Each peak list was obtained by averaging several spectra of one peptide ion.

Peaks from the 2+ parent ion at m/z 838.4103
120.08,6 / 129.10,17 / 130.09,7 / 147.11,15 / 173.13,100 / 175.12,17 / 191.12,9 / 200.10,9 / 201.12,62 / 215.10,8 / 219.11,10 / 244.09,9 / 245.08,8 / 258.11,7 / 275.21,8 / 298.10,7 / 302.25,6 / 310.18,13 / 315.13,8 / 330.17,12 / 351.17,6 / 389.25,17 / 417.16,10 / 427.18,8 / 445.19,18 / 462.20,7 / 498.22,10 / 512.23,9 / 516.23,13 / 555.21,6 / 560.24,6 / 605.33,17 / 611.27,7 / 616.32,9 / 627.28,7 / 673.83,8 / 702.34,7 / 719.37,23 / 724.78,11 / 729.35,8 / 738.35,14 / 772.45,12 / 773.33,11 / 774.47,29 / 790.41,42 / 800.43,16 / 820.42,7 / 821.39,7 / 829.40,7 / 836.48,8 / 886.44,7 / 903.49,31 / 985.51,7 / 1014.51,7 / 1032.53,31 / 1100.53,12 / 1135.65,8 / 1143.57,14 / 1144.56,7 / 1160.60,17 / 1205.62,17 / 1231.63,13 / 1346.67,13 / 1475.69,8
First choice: SLEDAQELANSENKK
Reliability: 99%
Close rivals: n/a
Molecular formula: C68H114N20O29
Theoretical neutral mass: 1674.8061 Da
Intensity explained: 69%
Marked peaks:
* 129.10 = y1-H2O
* 130.09 = y1-NH3
* 147.11 = y1
* 173.13 = a2
* 200.10 = int(AQ)
* 201.12 = b2
* 244.09 = int(EN)
* 245.08 = int(ED)
* 258.11 = int(QE)
* 275.21 = y2
* 315.13 = int(DAQ)
* 330.17 = b3
* 389.25 = y3
* 427.18 = b4-H2O
* 445.19 = b4
* 498.22 = b5-H2O
* 516.23 = b5
* 605.33 = y5
* 616.32 = y11 2+
* 673.83 = y12 2+
* 702.34 = y6-NH3
* 719.37 = y6
* 729.35 = y13-H2O 2+
* 738.35 = y13 2+
* 773.33 = b7
* 790.41 = y7
* 829.40 = parent-H2O 2+
* 903.49 = y8
* 1014.51 = y9-H2O
* 1032.53 = y9
* 1143.57 = y10-NH3
* 1144.56 = y10-NH3 13C
* 1160.60 = y10
* 1231.63 = y11
* 1346.67 = y12
* 1475.69 = y13

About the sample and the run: The sample was sourced from Escherichia coli. Peptides were fragmented with HCD.